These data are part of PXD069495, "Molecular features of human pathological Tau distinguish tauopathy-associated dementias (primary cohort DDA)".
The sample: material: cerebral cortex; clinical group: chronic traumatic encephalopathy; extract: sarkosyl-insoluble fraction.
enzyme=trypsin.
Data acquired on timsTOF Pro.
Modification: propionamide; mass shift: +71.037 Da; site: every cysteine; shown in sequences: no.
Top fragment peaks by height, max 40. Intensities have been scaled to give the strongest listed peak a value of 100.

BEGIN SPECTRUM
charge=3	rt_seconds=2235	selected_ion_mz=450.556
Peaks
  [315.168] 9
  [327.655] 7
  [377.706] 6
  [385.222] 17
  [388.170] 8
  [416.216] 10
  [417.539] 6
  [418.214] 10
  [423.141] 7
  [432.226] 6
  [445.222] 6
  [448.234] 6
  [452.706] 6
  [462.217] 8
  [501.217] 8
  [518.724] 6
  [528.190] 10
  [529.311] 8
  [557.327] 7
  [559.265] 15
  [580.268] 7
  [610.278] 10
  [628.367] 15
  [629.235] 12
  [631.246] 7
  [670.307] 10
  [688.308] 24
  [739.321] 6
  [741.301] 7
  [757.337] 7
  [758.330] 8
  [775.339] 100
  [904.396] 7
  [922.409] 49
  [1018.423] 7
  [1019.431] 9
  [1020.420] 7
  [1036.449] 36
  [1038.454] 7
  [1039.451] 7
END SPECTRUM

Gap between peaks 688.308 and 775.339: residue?
The difference is 87.031, which corresponds to serine (S), residue mass 87.032.

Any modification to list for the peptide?
No, none to report.

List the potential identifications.
- LSLNFSECHTK: 99%

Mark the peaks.
385.222 = y3; 559.265 = y4; 688.308 = y5; 775.339 = y6; 388.170 = y6++; 922.409 = y7; 1036.449 = y8; 518.724 = y8++; 757.337 = y6-H2O; 904.396 = y7-H2O; 452.706 = y7-H2O++; 1019.431 = y8-NH3; 610.278 = y10-NH3++; 315.168 = int. SLN; 528.190 = int. SECH

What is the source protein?
Ras GTPase-activating protein-binding protein 2 (G3BP2, Q9UN86), residues 66 to 76.

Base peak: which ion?
What appears at m/z 775.339 is y6, namely the last 6 residues (SECHTK), charge 1+.

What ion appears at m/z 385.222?
For m/z 385.222, the assignment is y3: the last 3 residues (HTK), charge 1+.